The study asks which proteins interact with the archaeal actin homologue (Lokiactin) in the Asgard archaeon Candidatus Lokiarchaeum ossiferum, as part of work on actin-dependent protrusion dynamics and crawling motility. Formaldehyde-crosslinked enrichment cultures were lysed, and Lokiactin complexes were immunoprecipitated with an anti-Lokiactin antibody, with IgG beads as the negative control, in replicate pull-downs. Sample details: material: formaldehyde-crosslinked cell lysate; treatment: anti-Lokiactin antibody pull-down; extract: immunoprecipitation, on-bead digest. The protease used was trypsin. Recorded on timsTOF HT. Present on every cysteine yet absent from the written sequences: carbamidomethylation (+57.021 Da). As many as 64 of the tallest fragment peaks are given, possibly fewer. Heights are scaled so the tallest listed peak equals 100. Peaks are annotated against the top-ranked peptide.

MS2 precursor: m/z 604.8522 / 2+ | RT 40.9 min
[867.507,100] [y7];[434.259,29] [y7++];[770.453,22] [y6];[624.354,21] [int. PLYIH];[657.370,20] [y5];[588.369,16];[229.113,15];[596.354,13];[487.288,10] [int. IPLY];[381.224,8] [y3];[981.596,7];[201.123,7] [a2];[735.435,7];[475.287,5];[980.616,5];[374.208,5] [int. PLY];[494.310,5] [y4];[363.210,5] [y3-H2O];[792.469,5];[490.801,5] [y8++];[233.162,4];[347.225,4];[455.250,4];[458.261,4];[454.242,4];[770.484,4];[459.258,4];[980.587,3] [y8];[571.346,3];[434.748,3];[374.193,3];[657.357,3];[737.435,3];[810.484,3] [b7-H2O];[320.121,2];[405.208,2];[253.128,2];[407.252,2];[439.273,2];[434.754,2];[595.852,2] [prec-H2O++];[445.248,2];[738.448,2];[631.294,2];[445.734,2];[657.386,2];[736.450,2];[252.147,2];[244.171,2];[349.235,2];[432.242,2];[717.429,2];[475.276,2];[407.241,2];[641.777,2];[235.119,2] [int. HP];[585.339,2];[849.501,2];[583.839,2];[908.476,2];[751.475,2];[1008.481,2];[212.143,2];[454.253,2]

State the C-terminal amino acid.
Lysine [K].

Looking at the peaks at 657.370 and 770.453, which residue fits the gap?
For a gap of 113.083, the match is leucine or isoleucine (L/I), with residue mass 113.084.

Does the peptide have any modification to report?
Modifications to report: none.

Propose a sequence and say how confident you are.
1. EVIPLYIHPK	0.99